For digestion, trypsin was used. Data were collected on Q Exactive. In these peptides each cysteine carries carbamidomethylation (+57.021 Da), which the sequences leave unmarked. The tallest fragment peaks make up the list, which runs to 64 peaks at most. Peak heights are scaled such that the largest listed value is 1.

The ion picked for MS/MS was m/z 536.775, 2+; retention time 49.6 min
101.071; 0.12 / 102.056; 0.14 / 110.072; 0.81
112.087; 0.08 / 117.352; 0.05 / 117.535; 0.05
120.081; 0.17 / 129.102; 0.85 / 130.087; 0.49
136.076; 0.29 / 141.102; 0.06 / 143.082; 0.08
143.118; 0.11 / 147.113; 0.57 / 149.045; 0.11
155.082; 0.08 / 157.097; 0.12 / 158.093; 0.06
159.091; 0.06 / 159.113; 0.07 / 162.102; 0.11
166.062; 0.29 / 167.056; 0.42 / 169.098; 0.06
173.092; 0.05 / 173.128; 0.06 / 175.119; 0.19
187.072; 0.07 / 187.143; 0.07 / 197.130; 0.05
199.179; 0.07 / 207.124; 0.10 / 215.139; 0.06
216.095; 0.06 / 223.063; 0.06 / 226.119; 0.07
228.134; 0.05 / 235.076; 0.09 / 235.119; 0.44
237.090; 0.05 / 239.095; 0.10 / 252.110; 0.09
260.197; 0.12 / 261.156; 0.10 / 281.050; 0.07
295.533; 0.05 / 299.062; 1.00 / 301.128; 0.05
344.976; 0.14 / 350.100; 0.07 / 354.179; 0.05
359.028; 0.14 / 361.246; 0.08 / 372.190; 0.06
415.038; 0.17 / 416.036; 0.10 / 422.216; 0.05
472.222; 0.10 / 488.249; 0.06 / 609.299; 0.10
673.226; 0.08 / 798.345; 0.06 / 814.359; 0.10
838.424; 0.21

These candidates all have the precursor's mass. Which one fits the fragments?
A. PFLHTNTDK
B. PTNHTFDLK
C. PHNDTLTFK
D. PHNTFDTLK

D; PHNTFDTLK.

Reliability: very high
What each peak is: 129.102 -> y1-H2O; 110.072 -> immonium H; 147.113 -> y1; 130.087 -> y1-NH3; 235.119 -> b2; 838.424 -> y7; 120.081 -> immonium F; 260.197 -> y2; 207.124 -> a2; 361.246 -> y3; 488.249 -> y8 2+